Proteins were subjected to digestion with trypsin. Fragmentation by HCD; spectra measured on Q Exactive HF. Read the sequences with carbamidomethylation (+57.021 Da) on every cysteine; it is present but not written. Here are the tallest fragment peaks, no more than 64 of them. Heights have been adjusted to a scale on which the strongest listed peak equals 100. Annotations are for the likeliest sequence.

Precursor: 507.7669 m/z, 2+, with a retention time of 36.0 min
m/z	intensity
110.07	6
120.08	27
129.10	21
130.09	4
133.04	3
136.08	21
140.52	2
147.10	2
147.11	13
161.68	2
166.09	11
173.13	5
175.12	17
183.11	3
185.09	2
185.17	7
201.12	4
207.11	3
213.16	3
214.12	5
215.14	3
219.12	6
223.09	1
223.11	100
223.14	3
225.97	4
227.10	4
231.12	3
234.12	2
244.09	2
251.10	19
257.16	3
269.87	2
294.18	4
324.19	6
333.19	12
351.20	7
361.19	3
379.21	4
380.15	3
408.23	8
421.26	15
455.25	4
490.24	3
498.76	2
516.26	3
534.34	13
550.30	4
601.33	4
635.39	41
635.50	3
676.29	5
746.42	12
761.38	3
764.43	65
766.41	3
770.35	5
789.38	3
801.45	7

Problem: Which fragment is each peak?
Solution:
| m/z | ion |
|---|---|
| 175.12 | y1 |
| 421.26 | y3 |
| 534.34 | y4 |
| 635.39 | y5 |
| 764.43 | y6 |
| 251.10 | b2 |
| 380.15 | b3 |
| 257.16 | y2-NH3 |
| 746.42 | y6-H2O |
| 455.25 | y7-H2O^2 |
| 223.11 | a2 |
| 498.76 | precursor-H2O^2 |
| 215.14 | int TL |
| 120.08 | imm. F |
| 136.08 | imm. Y |

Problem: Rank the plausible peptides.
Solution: SYETLFVR (confidence 99%)

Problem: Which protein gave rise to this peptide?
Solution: Leprecan-like alpha-helical domain-containing protein (F2P81_023594, A0A6A4S031), residues 163 to 170 (shared; other genes: 1).

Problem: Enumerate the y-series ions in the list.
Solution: y1, y3, y4, y5 and y6.

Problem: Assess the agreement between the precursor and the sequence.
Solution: m/z (calc) = 507.7664; error = +1.0 ppm.

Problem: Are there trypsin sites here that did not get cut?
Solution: It has none.